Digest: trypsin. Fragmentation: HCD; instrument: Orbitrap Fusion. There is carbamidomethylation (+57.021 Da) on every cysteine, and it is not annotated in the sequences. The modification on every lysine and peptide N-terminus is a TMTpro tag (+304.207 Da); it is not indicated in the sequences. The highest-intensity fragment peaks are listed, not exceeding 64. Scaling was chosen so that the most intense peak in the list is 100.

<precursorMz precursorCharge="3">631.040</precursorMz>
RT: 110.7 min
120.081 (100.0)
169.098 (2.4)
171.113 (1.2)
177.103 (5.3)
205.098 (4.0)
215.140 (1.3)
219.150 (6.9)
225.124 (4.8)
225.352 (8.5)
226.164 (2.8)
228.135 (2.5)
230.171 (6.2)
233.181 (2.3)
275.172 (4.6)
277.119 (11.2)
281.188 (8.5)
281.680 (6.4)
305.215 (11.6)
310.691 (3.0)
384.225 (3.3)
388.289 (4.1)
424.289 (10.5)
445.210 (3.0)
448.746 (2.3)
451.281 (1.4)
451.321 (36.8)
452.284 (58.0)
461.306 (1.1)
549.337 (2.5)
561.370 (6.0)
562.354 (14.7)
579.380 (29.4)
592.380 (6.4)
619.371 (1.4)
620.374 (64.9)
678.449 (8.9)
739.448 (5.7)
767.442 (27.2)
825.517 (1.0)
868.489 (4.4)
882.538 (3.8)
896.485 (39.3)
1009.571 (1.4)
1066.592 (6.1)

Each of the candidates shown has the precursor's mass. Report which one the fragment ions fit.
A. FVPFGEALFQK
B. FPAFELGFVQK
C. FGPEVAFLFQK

FPAFELGFVQK, candidate B. Per candidate, the matched b and y ions number 4 for A, 13 for B and 4 for C.

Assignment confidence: confident
Peaks accounted for: {"immonium F": 120.081, "int PA": 169.098, "int LG": 171.113, "int GF-CO": 177.103, "int GF": 205.098, "y1++": 226.164, "int VQ": 228.135, "int FE": 277.119, "y2-NH3++": 281.680, "cleaved tag": 305.215, "a1": 424.289, "int PAFE": 445.210, "y1": 451.321, "b1": 452.284, "b2": 549.337, "y2-H2O": 561.370, "y2-NH3": 562.354, "y2": 579.380, "a3": 592.380, "b3": 620.374, "y3": 678.449, "a4": 739.448, "b4": 767.442, "y4": 825.517, "a5": 868.489, "y5": 882.538, "b5": 896.485, "b6": 1009.571, "b7": 1066.592}